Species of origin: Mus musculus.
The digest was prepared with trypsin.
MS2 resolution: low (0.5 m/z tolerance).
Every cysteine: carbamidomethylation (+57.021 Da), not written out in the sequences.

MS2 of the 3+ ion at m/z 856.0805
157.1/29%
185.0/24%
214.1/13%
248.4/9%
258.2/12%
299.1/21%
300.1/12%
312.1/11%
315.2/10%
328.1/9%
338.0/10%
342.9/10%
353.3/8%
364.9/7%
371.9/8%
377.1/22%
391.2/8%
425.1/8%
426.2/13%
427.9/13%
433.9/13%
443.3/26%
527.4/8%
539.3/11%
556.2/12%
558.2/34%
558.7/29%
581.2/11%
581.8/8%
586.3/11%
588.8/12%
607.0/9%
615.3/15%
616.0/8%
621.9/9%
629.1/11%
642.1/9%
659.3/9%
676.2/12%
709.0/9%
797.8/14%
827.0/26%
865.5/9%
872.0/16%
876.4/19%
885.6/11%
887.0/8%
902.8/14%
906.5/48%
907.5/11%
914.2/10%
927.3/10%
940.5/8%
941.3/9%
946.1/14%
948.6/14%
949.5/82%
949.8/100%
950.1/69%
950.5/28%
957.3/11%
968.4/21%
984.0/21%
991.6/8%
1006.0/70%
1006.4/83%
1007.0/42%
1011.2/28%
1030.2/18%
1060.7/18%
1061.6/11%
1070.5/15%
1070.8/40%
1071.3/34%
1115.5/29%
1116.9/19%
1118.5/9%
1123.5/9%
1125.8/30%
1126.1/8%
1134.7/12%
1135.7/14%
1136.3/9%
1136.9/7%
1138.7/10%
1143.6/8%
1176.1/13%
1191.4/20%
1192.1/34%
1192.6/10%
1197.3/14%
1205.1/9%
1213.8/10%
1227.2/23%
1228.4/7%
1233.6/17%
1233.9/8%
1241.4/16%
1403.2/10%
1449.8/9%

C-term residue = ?
Arginine [R].

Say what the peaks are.
615.3 is y(5); 1115.5 is y(9); 558.2 is y(9)^2+; 659.3 is y(11)^2+; 827.0 is y(14)^2+; 949.8 is y(17)^2+; 1006.4 is y(18)^2+; 1134.7 is y(20)^2+; 1191.4 is y(21)^2+; 1227.2 is y(22)^2+; 185.0 is b(2); 299.1 is b(3); 556.2 is b(5); 914.2 is b(9)

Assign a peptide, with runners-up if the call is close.
IANEQISASSTFSDGRWTPQQSR - very strong, 99%

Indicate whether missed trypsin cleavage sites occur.
No cut occurred after R16, so the count is 1.

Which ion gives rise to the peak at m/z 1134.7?
At m/z 1134.7: y(20)^2+, corresponding to the last 20 residues (EQISASSTFSDGRWTPQQSR), charge 2+.

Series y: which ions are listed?
y5, y9, y11, y14, y17, y18, y20, y21 and y22.